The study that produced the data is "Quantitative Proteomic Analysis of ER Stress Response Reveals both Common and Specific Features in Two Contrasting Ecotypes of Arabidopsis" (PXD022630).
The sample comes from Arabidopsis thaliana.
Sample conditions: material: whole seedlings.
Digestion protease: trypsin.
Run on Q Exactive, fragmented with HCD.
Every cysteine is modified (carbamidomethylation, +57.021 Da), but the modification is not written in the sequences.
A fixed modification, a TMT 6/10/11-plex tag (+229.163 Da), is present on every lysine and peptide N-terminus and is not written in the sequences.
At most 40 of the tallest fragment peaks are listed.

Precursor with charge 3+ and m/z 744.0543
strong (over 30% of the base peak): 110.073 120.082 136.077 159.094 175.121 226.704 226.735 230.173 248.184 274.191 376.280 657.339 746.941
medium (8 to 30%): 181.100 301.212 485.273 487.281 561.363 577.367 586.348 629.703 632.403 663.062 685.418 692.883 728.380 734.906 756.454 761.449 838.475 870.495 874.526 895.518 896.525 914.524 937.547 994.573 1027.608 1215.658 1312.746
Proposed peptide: ALYFGGVYDTWAPGGGDVR
Posterior probability: 99%
Modifications: only the fixed ones
Molecular formula: C101[13C]4H149N24[15N]O29
Intensity explained: 35%
Bonds covered: 8 of 18
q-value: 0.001
Protein match: Photosystem II CP43 reaction center protein (psbC, P56778)
Residues: 179-197
Taxon: Arabidopsis thaliana
Explained peaks: imm(F) (120.082), imm(Y) (136.077), imm(W) (159.094), y1+ (175.121), whole tag (230.173), y2+ (274.191), b1+ (301.212), b3+ (577.367), y7+ (657.339), y8+ (728.380), b6+ (838.475), b7+ (937.547)